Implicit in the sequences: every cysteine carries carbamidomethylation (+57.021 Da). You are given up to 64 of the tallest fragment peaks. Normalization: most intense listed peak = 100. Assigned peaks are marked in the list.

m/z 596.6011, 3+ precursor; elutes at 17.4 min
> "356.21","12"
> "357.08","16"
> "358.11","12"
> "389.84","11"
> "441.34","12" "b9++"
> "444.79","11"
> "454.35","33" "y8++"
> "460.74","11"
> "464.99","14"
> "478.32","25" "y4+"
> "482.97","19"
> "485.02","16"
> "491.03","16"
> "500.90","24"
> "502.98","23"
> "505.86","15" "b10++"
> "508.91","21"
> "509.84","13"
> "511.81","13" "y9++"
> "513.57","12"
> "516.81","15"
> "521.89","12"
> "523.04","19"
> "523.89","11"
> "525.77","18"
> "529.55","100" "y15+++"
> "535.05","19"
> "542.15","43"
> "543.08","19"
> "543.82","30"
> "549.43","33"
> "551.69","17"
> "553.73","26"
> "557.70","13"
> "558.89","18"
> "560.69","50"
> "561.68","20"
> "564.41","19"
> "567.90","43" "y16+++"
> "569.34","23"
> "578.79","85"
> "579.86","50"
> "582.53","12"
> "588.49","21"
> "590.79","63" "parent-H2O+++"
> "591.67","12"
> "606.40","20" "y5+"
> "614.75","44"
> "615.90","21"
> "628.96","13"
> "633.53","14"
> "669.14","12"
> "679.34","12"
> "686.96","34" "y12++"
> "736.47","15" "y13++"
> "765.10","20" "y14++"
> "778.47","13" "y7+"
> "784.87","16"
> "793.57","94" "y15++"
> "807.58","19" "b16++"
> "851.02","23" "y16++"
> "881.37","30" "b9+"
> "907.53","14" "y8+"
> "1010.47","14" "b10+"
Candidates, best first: {"SDGGVGRHDEGDKTSDR": "99%"}
Modified residues: none; Theoretical neutral mass: 1786.7830 Da; Share of listed intensity explained: 39%; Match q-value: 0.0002; Precursor neutral mass: 1786.781 Da; Order taken from the database: G6-H8, G11-D12, T14-D16

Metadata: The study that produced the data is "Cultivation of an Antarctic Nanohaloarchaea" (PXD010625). Cleaved with trypsin. Run on Orbitrap Fusion Lumos. Low-resolution MS/MS; allow 0.5 m/z on fragment masses.